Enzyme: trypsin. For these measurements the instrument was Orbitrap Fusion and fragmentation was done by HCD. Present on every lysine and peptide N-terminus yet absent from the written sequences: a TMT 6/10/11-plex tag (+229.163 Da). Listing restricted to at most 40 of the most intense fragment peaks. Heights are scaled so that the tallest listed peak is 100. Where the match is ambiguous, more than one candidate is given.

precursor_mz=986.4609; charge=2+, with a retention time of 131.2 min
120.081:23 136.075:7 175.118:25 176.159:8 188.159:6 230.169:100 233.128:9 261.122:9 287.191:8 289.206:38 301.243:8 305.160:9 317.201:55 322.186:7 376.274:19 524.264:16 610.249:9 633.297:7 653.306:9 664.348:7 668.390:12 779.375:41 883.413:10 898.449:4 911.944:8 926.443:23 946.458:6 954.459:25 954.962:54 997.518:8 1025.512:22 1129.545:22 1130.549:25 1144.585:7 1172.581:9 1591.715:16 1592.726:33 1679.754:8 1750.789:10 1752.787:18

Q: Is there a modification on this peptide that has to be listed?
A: Yep: oxidation on M9.

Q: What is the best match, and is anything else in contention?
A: SPYSDFVFM[Oxidation]EAMFR
Match confidence: very high, 99%

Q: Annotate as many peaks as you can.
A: 175.118 [y1], 322.186 [y2], 524.264 [y4], 653.306 [y5], 317.201 [b1], 664.348 [b4], 779.375 [b5], 926.443 [b6], 1025.512 [b7], 1172.581 [b8], 305.160 [y2-17], 883.413 [y7-64], 1129.545 [y9-64], 1591.715 [y13-64], 289.206 [a1], 898.449 [a6], 997.518 [a7], 1144.585 [a8], 954.459 [parent-64(2+)], 610.249 [int. PYSDF], 120.081 [imm(F)], 136.075 [imm(Y)], 230.169 [tag ion], 954.962 [parent-64(2+) isotope], 1130.549 [y9-64 isotope]

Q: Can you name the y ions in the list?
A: y1, y2, y4 and y5.